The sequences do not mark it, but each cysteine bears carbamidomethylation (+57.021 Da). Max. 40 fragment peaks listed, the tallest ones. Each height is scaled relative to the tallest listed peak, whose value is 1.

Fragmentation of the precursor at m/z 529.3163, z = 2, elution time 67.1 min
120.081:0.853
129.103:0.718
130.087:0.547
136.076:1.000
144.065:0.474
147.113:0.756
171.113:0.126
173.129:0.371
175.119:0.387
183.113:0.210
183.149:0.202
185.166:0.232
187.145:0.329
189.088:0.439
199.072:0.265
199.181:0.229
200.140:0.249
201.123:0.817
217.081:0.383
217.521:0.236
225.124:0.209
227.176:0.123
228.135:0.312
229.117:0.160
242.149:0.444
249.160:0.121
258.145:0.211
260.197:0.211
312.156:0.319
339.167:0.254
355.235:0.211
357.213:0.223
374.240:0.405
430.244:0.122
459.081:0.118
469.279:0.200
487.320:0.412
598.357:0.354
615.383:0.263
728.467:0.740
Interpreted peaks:
y1: 147.113
y2: 260.197
y3: 374.240
y4: 487.320
y5: 615.383
y6: 728.467
b2: 217.081
y1-18: 129.103
y1-17: 130.087
y3-17: 357.213
y5-17: 598.357
b2-18: 199.072
b3-18: 312.156
a2: 189.088
ILQ internal: 355.235
LQLN internal: 469.279
Ranked matches:
  DTILQLNLK - 0.99
PTMs: none | Elemental formula: C47H84N12O15 | Mass error: +0.1 ppm | Matched intensity: 45% | Bond coverage: 7 of 8 | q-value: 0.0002 | Precursor neutral mass: 1056.618 Da

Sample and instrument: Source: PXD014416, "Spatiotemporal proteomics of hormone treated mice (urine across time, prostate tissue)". Sample species: Mus musculus. Sample details: material: prostate; treatment: untreated; time: 8 weeks. The protease here was trypsin. The instrument in this experiment was Q Exactive; ions were fragmented by HCD.